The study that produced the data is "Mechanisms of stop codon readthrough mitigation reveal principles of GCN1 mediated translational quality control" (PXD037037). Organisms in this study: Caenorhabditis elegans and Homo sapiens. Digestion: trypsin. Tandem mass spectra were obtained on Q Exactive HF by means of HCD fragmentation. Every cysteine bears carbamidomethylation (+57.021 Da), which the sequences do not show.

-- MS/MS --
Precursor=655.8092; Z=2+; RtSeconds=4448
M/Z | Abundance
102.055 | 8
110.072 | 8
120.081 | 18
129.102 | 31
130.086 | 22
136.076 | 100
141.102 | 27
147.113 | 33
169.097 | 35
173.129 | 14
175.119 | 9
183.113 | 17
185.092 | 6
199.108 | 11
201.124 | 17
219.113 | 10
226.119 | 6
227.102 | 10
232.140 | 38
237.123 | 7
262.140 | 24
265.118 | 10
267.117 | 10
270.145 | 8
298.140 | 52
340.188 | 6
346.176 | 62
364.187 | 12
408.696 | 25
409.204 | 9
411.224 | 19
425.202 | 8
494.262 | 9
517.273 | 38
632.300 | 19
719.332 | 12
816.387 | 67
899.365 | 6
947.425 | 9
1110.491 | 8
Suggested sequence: VTYMPSN[Deamidated]GIDGR [very strong]
PTMs: deamidation on N7
Precursor error: +5.0 ppm
Cleavages seen: 8 of 11
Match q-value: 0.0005
Species: Caenorhabditis elegans
Observed mass: 1309.604 Da
Order not shown by the fragments: V1-T2, G8-D10
Fragment annotation:
- 175.119: y1
- 232.140: y2
- 517.273: y5
- 632.300: y6
- 719.332: y7
- 816.387: y8
- 408.696: y8++
- 947.425: y9
- 1110.491: y10
- 201.124: b2
- 364.187: b3
- 183.113: b2-H2O
- 346.176: b3-H2O
- 173.129: a2
- 185.092: internal PS
- 237.123: internal TY-CO
- 265.118: internal TY
- 136.076: imm(Y)